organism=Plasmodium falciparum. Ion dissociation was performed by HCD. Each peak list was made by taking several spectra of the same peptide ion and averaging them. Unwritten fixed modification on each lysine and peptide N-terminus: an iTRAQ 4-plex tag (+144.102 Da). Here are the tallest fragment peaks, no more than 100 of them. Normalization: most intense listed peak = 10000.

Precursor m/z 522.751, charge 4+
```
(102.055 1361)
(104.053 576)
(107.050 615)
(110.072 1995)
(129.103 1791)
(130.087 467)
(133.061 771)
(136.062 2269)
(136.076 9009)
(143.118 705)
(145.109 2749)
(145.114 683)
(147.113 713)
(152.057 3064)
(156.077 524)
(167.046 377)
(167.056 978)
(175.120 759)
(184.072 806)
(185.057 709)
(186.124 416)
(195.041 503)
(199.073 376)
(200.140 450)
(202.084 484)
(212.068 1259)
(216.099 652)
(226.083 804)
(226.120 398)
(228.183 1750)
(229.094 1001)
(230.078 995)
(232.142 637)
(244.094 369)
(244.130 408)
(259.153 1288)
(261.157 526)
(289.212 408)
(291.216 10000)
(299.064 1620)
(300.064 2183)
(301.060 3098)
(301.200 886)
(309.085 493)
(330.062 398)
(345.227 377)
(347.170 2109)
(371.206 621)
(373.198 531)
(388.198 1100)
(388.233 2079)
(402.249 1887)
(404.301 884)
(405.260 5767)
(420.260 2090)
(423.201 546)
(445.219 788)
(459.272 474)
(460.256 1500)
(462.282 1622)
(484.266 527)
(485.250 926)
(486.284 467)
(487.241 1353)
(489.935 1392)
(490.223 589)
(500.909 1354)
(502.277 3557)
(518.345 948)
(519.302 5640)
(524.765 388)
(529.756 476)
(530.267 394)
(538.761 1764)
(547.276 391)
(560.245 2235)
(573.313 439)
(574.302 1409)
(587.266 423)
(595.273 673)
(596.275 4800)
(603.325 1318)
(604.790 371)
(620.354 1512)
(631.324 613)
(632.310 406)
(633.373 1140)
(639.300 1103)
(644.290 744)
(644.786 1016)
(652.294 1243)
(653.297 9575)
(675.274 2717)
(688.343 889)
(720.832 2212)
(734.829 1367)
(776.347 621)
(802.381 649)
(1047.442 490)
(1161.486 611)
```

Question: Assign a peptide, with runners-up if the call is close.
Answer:
- NEGDDEKDNYTNNK, probability 99%

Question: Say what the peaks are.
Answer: 291.216 y_1, 405.260 y_2, 519.302 y_3, 620.354 y_4, 259.153 b_1, 388.198 b_2, 445.219 b_3, 560.245 b_4, 675.274 b_5, 538.761 b_7++, 596.275 b_8++, 653.297 b_9++, 734.829 b_10++, 388.233 y_2-NH3, 502.277 y_3-NH3, 603.325 y_4-NH3, 529.756 b_7-H2O++, 587.266 b_8-H2O++, 644.290 b_9-H2O++, 644.786 b_9-NH3++, 776.347 b_11-H2O++, 202.084 int(DN-CO), 216.099 int(TN), 229.094 int(NN), 230.078 int(DN), 402.249 int(EK), 631.324 int(EKDN), 632.310 int(DDEK), 102.055 imm E, 136.076 imm Y, 145.109 whole tag, 530.267 b_7-H2O++ M+1

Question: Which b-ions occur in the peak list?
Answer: b1, b2, b3, b4, b5, b7, b8, b9 and b10.

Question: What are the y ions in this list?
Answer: y1, y2, y3 and y4.

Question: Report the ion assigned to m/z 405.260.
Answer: The identity of the m/z 405.260 peak is y_2: the last 2 residues (NK), charge 1+.